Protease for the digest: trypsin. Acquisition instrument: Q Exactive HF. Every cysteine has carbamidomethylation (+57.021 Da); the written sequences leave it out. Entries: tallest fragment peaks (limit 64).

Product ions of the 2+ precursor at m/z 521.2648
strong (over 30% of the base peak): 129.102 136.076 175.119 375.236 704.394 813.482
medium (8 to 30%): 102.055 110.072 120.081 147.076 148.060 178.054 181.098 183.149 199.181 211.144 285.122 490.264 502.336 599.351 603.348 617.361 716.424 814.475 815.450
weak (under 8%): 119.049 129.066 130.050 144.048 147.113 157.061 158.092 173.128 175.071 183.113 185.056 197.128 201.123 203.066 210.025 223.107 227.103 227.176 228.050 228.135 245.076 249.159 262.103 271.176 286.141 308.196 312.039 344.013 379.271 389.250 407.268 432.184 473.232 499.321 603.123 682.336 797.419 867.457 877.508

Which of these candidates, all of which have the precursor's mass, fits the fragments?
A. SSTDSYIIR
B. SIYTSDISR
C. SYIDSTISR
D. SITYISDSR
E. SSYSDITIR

E.

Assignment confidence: almost certain, 99%
Annotation:
m/z 136.076: immonium Y
m/z 704.394: y6
m/z 175.119: y1
m/z 502.336: y4
m/z 599.351: y5-H2O
m/z 147.076: a2
m/z 617.361: y5
m/z 175.071: b2
m/z 158.092: y1-NH3
m/z 271.176: y2-NH3
m/z 157.061: b2-H2O
m/z 389.250: y3
m/z 867.457: y7